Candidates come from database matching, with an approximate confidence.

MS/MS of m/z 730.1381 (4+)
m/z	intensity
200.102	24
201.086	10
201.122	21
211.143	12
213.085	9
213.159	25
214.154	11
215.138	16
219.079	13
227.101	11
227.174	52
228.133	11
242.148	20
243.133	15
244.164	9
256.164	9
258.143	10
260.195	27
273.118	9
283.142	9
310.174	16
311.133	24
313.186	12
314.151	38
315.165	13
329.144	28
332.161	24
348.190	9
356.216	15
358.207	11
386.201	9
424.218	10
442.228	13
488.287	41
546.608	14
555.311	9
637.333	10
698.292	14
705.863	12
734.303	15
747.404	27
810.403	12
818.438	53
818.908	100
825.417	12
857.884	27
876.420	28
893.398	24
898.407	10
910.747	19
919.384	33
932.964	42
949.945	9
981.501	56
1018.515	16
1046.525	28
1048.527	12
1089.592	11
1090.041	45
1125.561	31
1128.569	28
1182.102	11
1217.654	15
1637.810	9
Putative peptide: LLEAQIASGGIIDPEHGHRIDVNTAYK
How sure: firm
Theoretical neutral mass: 2916.5094 Da
Bond coverage: 14 of 26
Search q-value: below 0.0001
Protein match: Desmoplakin b (LOC115591463, A0A671W225)
Position in protein: 4041-4067
Taxon: Sparus aurata
Observed mass: 2916.523 Da
Assigned peaks: [(310.174, "y(2)"), (348.190, "y(6)++"), (810.403, "y(7)"), (637.333, "y(11)++"), (705.863, "y(12)++"), (818.908, "y(14)++"), (876.420, "y(15)++"), (932.964, "y(16)++"), (1046.525, "y(19)++"), (1090.041, "y(20)++"), (1125.561, "y(21)++"), (1182.102, "y(22)++"), (227.174, "b(2)"), (356.216, "b(3)"), (555.311, "b(5)"), (228.133, "internal-GGI"), (273.118, "internal-ASGG"), (311.133, "internal-EAQ-H2O"), (313.186, "internal-AQI"), (315.165, "internal-VNT"), (329.144, "internal-EAQ"), (386.201, "internal-VNTA"), (442.228, "internal-LEAQ")]

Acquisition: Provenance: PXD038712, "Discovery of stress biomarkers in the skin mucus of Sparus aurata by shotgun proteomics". The sample was taken from Sparus aurata. Proteins were proteolysed with trypsin. What were the spectra measured on? Q Exactive.